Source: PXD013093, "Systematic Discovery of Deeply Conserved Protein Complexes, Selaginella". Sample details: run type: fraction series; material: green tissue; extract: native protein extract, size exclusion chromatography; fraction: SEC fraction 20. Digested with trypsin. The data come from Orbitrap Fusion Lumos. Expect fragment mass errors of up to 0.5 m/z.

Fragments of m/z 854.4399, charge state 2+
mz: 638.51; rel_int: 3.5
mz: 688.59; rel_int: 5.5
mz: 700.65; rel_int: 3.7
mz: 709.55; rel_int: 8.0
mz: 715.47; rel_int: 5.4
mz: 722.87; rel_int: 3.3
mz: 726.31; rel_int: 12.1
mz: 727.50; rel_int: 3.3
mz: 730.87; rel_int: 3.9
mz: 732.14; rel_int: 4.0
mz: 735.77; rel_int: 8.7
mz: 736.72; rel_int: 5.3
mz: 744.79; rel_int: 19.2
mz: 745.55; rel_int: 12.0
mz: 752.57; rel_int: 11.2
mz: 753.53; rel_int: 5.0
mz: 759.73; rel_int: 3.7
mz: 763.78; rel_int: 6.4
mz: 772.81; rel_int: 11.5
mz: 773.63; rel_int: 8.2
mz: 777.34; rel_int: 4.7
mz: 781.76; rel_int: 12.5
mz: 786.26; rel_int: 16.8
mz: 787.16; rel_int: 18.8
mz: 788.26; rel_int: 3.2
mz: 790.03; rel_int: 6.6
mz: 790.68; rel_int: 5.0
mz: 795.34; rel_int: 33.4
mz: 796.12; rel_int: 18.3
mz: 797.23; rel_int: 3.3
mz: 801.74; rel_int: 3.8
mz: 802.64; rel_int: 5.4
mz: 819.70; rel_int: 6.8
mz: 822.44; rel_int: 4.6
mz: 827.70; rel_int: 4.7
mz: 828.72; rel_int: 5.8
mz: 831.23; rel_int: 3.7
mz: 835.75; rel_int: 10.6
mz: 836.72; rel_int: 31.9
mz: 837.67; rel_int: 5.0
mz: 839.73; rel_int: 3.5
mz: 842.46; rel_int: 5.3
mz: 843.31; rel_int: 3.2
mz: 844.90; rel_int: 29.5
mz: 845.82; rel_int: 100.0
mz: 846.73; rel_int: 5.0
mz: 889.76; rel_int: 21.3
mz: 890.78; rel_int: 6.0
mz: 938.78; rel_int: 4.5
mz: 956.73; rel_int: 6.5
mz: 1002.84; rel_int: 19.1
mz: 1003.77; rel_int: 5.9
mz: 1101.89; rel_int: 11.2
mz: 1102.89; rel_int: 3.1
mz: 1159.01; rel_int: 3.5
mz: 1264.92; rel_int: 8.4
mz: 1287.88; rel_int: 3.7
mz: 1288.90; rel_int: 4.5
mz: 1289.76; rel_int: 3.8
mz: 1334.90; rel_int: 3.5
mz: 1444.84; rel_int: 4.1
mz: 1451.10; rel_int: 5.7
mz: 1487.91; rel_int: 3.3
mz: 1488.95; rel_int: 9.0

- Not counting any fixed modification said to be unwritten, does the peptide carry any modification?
  Modifications to report: none.

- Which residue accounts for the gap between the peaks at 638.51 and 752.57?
  A gap of 114.06 fits asparagine (N), residue mass 114.04.

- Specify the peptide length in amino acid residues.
  Peptide length = 14 residues.

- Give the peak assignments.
  638.51 (y5) | 752.57 (y6) | 889.76 (y7) | 1002.84 (y8) | 1101.89 (y9) | 1264.92 (y10) | 1451.10 (y12) | 726.31 (y12(2+)) | 819.70 (b7) | 956.73 (b8) | 1334.90 (b11) | 688.59 (b6-18) | 801.74 (b7-18) | 802.64 (b7-17) | 938.78 (b8-18) | 1444.84 (b12-18) | 845.82 (prec-18(2+)) | 753.53 (y6 isotope) | 890.78 (y7 isotope) | 1003.77 (y8 isotope) | 1102.89 (y9 isotope)

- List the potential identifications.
  1. EKGEYVLHNYTQVK, near certain

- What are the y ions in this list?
  y5, y6, y7, y8, y9, y10 and y12.

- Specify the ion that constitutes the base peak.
  m/z 845.82 = prec-18(2+); the whole peptide after loss of water.

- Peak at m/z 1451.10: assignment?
  Peak m/z 1451.10 -> y12: the last 12 residues (GEYVLHNYTQVK), charge 1+.